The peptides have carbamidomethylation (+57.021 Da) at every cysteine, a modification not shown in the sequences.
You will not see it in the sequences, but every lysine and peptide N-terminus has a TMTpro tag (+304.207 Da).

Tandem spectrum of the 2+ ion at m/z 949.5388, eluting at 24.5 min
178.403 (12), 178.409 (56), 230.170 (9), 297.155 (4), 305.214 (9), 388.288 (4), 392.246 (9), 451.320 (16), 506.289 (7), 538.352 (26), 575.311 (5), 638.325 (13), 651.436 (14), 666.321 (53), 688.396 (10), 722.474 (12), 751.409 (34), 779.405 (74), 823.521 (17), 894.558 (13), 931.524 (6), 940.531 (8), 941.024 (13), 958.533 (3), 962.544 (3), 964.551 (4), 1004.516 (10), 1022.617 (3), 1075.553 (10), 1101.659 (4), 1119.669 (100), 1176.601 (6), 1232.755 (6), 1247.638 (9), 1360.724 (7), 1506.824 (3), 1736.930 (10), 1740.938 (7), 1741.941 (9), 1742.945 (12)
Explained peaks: 1119.669 (y8); 779.405 (b4); 666.321 (b3); 751.409 (a4); 538.352 (y2); 823.521 (y5); 451.320 (y1); 651.436 (y3); 638.325 (a3); 941.024 (precursor-NH3 2+); 894.558 (y6); 722.474 (y4); 1075.553 (b7); 1004.516 (b6); 305.214 (cleaved tag); 392.246 (b1); 1247.638 (b9); 940.531 (precursor-H2O 2+); 1360.724 (b10); 506.289 (b2); 1176.601 (b8); 1232.755 (y9); 1101.659 (y8-H2O); 297.155 (int. PQA); 1022.617 (y7); 1506.824 (y11)
Match: SNCIPQATALSK
Estimated probability: 99%
Mods: only the fixed ones | Precursor error: +2.2 ppm | Explained intensity: 76% | Source protein: Zinc finger protein Rlf (RLF, Q13129) | Protein's organism: Homo sapiens | Residues whose order the peaks leave open: none

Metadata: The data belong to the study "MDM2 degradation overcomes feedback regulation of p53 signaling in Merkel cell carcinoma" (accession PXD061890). Sample from Homo sapiens. Enzyme: trypsin. The fragmentation method was HCD, and the measurements were made on Orbitrap Fusion Lumos.